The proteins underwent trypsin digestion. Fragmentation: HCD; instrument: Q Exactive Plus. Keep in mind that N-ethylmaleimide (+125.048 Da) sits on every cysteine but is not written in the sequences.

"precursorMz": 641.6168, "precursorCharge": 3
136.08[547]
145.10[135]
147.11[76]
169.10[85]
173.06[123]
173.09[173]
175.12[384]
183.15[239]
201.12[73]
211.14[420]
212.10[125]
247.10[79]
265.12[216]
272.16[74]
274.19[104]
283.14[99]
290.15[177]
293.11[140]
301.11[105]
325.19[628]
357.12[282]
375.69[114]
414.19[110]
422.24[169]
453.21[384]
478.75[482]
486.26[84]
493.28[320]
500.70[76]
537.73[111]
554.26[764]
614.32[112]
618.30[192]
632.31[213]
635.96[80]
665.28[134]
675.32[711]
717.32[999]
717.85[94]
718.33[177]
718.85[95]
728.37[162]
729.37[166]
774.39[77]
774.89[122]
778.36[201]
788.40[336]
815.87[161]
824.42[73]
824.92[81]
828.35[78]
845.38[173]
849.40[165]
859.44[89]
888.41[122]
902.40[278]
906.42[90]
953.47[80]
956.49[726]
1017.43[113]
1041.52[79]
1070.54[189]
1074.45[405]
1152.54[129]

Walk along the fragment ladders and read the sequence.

The precursor has m/z 641.6168 and charge 3+, which gives a neutral mass of 1921.829 Da.

y ions: C-terminus first, starting mass water plus a proton (19.018):
y1 175.12: +156.10 = R
y2 290.15: +115.03 = D
y3 453.21: +163.06 = Y
y4 554.26: +101.05 = T
y5 717.32: +163.06 = Y
y6 845.38: +128.06 = Q
y7 902.40: +57.02 = G
y8 1017.43: +115.03 = maybe D
y9 1074.45: +57.02 = G
Remaining mass between the last y ion and MH+: 848.39 = a gap that this step does not resolve

We read the b series from the N-terminus, starting from a proton (1.007):
b2 293.11: +292.10 = a gap that may be E + Y (this step gives no order)
b(n) 665.28: +372.17 = maybe W + W
b(n) 778.36: +113.08 = L/I
b(n) 849.40: +71.04 = A
b(n) 906.42: +57.02 = G

From these steps alone: <292.10><372.17>LAG<115.03>GQYTYDR. L is written for L/I.

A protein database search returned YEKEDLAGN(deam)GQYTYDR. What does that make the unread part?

YE weighs 292.106, for the gap of 292.10.
KED weighs 372.164, for the gap of 372.17.
N(deam) weighs 115.027, for the gap of 115.03.
The peptide's calculated mass is 1921.833 Da.

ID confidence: 99%
Fragment annotation: 717.32: y5, 554.26: y4, 136.08: immonium Y, 1074.45: y9, 175.12: y1, 453.21: y3, 902.40: y7, 265.12: a2, 778.36: b6, 290.15: y2, 845.38: y6, 849.40: b7, 815.87: y14++, 293.11: b2, 665.28: b5, 173.06: int. GN(deam), 888.41: b8-H2O, 1017.43: y8, 537.73: y9++, 414.19: y6-H2O++, 301.11: int. N(deam)GQ, 906.42: b8, 486.26: int. KEDL, 828.35: y6-NH3, 500.70: y8-NH3++